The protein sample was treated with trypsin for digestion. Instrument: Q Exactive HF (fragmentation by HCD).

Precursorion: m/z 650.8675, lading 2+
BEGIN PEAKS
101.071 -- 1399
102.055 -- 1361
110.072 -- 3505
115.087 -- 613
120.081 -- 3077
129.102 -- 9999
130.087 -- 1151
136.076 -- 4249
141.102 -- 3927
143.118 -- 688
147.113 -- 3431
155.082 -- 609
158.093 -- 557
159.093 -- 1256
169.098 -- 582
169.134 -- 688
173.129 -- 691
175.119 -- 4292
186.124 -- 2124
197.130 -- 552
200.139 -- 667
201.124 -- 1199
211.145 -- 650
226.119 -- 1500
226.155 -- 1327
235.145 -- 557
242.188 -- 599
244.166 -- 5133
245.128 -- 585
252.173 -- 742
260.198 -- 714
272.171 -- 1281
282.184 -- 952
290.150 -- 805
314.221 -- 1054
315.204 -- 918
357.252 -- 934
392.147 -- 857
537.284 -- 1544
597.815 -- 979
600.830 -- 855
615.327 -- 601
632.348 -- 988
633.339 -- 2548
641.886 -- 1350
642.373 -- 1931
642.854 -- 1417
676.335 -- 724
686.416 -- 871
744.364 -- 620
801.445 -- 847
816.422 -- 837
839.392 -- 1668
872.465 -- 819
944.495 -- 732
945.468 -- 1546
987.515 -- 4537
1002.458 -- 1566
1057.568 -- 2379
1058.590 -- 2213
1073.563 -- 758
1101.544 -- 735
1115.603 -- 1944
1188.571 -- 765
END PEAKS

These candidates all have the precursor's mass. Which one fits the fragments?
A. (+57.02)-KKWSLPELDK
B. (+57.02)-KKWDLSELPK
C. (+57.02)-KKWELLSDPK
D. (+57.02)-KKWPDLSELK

Which one? B, (+57.02)-KKWDLSELPK.

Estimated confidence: probable
Annotated peaks:
ion	m/z
y_1	147.113
y_2	244.166
y_3	357.252
y_6	686.416
y_7	801.445
y_8	987.515
y_9	1115.603
b_1	186.124
b_2	314.221
b_4	615.327
b_7	944.495
b_8	1057.568
y_1-18	129.102
y_1-17	130.087
y_2-18	226.155
Imm-E	102.055
Imm-W	159.093